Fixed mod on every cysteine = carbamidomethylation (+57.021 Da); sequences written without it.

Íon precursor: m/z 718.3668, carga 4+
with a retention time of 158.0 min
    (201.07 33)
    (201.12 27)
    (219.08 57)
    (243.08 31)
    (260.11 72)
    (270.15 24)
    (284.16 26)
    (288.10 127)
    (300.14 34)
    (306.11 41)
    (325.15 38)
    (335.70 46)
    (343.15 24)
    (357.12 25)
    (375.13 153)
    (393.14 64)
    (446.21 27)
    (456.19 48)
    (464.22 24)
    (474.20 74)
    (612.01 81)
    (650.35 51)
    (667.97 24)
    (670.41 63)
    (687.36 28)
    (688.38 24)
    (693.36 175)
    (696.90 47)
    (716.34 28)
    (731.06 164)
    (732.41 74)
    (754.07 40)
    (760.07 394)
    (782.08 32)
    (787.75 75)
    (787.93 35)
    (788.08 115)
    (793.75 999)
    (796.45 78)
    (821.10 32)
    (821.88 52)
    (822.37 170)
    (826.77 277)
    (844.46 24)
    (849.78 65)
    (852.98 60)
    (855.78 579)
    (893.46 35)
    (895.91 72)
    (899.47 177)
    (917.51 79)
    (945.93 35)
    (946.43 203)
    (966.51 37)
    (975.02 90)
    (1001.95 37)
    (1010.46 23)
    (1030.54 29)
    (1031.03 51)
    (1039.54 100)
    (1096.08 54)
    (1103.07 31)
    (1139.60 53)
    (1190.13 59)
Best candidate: SSMSVTSLEDELQASIQRTHPEIRR
Probability correct: 0.98
Mods: none | Calculated mass: 2869.4352 Da | From protein: Sideroflexin-1 (Sfxn1, Q99JR1) | Taxon: Mus musculus | Observed mass: 2869.438 Da
Annotation: y(20)^3 at 793.75, y(22)^3 at 855.78, y(19)^3 at 760.07, y(21)^3 at 826.77, y(17)^3 at 693.36, y(18)^3 at 731.06, b(4)-H2O at 375.13, b(3)-H2O at 288.10, y(17)^2 at 1039.54, y(16)^2 at 975.02, y(15)^3 at 612.01, y(15)^2 at 917.51, y(13)^2 at 796.45, b(5)-H2O at 474.20, y(12)^2 at 732.41, b(4) at 393.14, y(14)^2 at 852.98, y(20)^2 at 1190.13, internal SM at 219.08, y(18)^2 at 1096.08, y(19)^2 at 1139.60, y(16)^3 at 650.35, y(17)-NH3^2 at 1031.03, y(11)^2 at 696.90, y(5)^2 at 335.70, b(3) at 306.11, y(16)-NH3^2 at 966.51, y(13)-NH3^2 at 787.93, internal SM-H2O at 201.07, y(17)-H2O^2 at 1030.54, internal VT at 201.12, y(11)-NH3^2 at 688.38

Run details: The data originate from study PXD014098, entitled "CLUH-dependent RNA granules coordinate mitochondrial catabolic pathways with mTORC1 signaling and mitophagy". The sample analysed here came from Mus musculus. Sample details: material: primary hepatocytes; genotype: liver-specific Cluh knockout. Protein cleavage by trypsin. Fragmentation was carried out by HCD, with Q Exactive as the instrument.